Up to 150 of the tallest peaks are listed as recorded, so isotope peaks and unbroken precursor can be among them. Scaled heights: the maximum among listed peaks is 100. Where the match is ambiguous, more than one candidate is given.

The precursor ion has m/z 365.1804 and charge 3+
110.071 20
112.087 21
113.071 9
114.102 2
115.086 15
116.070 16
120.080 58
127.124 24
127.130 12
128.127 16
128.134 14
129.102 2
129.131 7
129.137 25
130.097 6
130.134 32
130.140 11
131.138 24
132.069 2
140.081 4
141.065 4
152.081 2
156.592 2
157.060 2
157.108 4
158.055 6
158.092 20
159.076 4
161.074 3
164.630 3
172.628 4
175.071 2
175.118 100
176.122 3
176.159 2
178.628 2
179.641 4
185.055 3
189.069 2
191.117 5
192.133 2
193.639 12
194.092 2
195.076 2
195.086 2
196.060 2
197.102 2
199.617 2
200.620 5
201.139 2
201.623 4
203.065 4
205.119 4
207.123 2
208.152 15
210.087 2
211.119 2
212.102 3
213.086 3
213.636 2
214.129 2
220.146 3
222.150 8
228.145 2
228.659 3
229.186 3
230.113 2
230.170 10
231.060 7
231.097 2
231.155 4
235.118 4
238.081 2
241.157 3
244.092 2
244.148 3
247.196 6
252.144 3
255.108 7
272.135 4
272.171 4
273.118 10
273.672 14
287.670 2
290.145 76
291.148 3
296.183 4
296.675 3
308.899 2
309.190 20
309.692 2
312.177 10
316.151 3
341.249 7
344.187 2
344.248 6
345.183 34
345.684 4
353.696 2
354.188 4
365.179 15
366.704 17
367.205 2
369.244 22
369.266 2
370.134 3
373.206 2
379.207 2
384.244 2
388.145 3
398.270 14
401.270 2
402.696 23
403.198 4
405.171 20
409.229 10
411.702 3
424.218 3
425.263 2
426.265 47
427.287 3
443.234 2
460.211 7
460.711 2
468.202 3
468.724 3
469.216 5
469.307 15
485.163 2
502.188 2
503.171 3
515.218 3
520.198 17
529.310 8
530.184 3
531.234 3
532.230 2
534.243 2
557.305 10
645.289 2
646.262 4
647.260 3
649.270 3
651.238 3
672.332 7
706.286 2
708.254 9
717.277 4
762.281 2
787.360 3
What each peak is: 112.09 imm(R-NH3), 127.12 tag reporter, 127.13 tag reporter, 128.13 tag reporter, 128.13 tag reporter, 129.13 tag reporter, 129.14 tag reporter, 130.13 tag reporter, 130.14 tag reporter, 131.14 tag reporter, 157.11 y1-H2O, 158.09 y1-NH3, 161.07 GM-CO internal, 175.12 y1, 176.12 y1 M+1, 189.07 GM internal, 193.64 b1++, 203.07 DD-CO internal, 213.64 b2-NH3++, 222.15 b2++, 230.17 intact tag, 231.06 DD internal, 272.14 y2-H2O, 273.12 y2-NH3, 287.67 b3++, 290.15 y2, 291.15 y2 M+1, 345.18 b4++, 345.68 b4++ M+1, 365.18 p+++, 388.15 y3-NH3, 402.70 b5++, 403.20 b5++ M+1, 405.17 y3, 426.27 b2-NH3, 460.21 b6++, 460.71 b6++ M+1, 502.19 y4-H2O, 503.17 y4-NH3, 520.20 y4, 557.31 b3-NH3, 651.24 y5, 672.33 b4-NH3, 708.25 y6, 787.36 b5-NH3
Peptide call: (+229.16)-RGMDDDR, 99%
Modified residues: a TMT 6/10/11-plex tag on the N-terminus
Molecular formula: C39[13C]4H73N14[15N]O16S
Calculated mass: 1092.5185 Da
Precursor error: +0.8 ppm
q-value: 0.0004
Protein: Eukaryotic translation initiation factor 3 subunit A (EIF3A, Q14152)
Measured neutral mass: 1092.519 Da
Stretches of unproven order: none

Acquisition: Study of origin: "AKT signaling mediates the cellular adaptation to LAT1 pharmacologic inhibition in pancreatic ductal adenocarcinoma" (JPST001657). Sample species: Homo sapiens. Conditions of this sample: strain: MIA PaCa-2; material: cells. The protease used was trypsin. The spectra were recorded on Q Exactive.